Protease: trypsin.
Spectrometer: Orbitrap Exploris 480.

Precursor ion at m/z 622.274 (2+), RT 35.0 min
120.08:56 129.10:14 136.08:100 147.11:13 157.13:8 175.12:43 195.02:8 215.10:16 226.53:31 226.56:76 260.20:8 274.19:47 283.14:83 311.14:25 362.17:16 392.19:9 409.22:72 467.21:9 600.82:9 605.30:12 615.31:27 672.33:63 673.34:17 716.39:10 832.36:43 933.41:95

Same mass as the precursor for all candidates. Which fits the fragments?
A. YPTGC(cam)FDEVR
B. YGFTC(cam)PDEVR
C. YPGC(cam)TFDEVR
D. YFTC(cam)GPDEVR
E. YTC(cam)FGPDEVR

D

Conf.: 99%
Fragment annotation: imm F 120.08; imm Y 136.08; y(1) 175.12; y(2) 274.19; a(2) 283.14; b(2) 311.14; y(8)²⁺ 467.21; y(5) 615.31; y(6) 672.33; y(7) 832.36; y(8) 933.41